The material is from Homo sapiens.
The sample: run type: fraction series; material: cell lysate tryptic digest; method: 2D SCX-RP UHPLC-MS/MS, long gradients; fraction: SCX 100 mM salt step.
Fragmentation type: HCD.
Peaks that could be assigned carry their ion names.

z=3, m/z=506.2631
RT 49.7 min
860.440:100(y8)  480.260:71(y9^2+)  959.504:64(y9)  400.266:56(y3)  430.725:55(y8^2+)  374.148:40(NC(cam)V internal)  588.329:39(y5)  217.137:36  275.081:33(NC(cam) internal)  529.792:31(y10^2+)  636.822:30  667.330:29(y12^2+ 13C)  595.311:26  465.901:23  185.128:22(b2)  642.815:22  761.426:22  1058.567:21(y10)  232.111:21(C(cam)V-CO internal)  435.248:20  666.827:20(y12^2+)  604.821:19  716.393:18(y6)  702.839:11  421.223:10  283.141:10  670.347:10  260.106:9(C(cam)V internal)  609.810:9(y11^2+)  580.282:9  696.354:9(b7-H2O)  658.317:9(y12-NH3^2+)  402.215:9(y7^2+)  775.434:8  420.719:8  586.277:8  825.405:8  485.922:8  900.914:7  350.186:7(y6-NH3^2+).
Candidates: {"ALNC(cam)VVGSQGMPKR": "confident"}
PTMs: carbamidomethylation on C4 | Intensity explained: 69% | Cleavages seen: 9 of 13 | Taxon: Homo sapiens | Neutral mass: 1515.767 Da | Residues whose order the peaks leave open: A1-L2, G10-M11, P12-R14